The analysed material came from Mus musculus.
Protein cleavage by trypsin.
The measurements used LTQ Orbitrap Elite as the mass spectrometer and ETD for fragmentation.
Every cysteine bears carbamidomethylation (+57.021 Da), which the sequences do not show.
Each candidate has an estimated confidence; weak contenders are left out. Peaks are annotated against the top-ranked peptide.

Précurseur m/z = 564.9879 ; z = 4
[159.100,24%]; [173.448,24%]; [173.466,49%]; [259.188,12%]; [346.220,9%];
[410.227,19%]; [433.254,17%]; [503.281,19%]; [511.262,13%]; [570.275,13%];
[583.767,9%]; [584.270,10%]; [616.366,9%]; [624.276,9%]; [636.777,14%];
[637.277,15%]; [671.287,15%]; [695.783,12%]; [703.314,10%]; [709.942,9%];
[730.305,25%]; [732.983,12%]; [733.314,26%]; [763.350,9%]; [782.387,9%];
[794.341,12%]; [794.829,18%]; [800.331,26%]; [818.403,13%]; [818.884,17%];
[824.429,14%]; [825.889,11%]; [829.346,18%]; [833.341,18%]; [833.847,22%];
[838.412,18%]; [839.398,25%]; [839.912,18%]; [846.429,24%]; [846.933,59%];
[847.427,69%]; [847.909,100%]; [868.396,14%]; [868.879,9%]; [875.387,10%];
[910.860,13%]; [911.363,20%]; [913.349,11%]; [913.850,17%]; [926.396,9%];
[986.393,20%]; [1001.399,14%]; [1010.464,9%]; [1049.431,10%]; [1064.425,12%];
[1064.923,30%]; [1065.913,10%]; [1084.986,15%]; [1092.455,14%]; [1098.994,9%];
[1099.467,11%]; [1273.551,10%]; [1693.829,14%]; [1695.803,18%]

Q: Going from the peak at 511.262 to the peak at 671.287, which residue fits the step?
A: A gap of 160.025 fits cysteine (C) with carbamidomethylation, residue mass 160.031.

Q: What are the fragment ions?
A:
  259.188 z2
  346.220 z3
  433.254 z4
  868.396 z8
  636.777 z11^2
  794.341 z14^2
  511.262 c5
  671.287 c6
  800.331 c7
  986.393 c9
  695.783 c12^2
  833.341 c15^2
  913.349 c16^2
  1064.425 c19^2
  709.942 c19^3
  1273.551 z11+H
  637.277 z11^2 iso1
  833.847 c15^2 iso1
  913.850 c16^2 iso1

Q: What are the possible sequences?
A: LHGEGCEDAFPCSSTCSSKK
P(correct): 99%
Other possibilities: none close

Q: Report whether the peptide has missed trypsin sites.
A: 1 missed: after K19.